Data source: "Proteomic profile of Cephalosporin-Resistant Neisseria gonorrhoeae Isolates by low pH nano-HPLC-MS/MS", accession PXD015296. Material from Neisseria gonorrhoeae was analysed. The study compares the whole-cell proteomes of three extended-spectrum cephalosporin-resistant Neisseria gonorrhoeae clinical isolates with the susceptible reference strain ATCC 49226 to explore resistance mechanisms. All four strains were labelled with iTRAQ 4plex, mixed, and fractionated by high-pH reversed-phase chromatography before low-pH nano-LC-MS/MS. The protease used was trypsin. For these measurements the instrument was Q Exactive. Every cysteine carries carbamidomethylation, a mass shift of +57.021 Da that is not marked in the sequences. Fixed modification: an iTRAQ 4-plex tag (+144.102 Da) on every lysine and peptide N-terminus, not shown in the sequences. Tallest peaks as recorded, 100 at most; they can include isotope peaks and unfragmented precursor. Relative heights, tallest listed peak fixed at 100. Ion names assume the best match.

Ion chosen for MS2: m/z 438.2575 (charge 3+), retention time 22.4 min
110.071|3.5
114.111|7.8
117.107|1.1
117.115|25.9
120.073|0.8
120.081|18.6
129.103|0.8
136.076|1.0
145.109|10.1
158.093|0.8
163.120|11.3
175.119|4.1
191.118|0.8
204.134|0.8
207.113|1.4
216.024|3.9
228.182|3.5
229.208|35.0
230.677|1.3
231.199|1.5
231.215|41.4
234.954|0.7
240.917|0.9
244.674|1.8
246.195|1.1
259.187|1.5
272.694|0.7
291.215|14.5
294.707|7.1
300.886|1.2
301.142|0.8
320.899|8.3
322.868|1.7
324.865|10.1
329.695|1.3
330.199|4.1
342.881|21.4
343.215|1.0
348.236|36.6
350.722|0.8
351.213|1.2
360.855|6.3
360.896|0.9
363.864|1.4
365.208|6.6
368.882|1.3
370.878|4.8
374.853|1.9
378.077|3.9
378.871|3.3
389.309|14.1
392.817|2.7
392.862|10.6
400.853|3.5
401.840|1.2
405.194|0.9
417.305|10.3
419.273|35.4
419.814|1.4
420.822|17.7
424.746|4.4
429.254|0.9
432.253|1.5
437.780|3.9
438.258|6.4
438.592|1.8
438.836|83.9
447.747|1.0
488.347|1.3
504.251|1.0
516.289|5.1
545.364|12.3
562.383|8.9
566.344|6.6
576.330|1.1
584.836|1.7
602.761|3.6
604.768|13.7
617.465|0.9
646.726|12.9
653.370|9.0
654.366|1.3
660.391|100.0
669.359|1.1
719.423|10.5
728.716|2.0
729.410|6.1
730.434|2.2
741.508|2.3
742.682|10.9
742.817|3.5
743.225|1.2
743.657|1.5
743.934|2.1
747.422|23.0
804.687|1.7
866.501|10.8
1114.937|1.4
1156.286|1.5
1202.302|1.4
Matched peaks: 114.111 (tag reporter); 117.107 (tag reporter); 117.115 (tag reporter); 120.081 (imm. F); 145.109 (intact tag); 244.674 (b2++); 291.215 (y1+); 348.236 (y2+); 365.208 (b5-H2O++); 389.309 (a1+); 417.305 (b1+); 419.273 (y3+); 432.253 (p-H2O+++); 438.258 (p+++); 438.592 (p+++ iso1); 447.747 (b6++); 488.347 (b2+); 545.364 (b3+); 566.344 (y4+); 653.370 (y5+); 660.391 (b4+); 719.423 (a5+); 729.410 (b5-H2O+); 747.422 (b5+)
Candidate: KAGDSFAGK
Probability correct: 0.99
Chemical formula: C50[13C]9H97N14[15N]3O16; Theoretical neutral mass: 1311.7512 Da; Precursor error: -0.4 ppm; Share of listed intensity explained: 46%; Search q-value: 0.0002; Stretches of unproven order: none